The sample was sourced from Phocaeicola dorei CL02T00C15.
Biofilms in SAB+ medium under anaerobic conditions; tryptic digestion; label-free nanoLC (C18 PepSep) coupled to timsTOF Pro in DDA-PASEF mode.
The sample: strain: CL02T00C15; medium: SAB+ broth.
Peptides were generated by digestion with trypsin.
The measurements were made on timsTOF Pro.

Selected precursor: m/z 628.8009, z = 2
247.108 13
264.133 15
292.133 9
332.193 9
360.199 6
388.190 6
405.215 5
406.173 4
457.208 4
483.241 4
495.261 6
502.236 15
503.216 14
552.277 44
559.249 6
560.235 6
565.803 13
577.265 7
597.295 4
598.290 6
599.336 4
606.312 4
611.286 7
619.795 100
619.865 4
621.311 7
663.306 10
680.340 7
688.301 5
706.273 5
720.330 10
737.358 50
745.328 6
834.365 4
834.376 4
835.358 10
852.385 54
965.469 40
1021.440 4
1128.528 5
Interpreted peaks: 264.133 (a2), 292.133 (b2), 332.193 (y3), 388.190 (b3-NH3), 405.215 (b3), 406.173 (internal-GQGY), 483.241 (y9^2), 495.261 (y4), 502.236 (b4-H2O), 503.216 (b4-NH3), 552.277 (y5), 559.249 (b5-H2O), 560.235 (b5-NH3), 577.265 (b5), 619.795 (p-H2O^2), 663.306 (y6-NH3), 680.340 (y6), 688.301 (b6-NH3), 720.330 (y7-NH3), 737.358 (y7), 745.328 (b7-NH3), 834.376 (y8-H2O), 835.358 (y8-NH3), 852.385 (y8), 965.469 (y9), 1021.440 (b9-H2O), 1128.528 (y10)
Sequence: QYLDGQGYNAK (prob. 0.99)
Modified residues: none; Calculated mass: 1255.5833 Da; Neutral mass: 1255.587 Da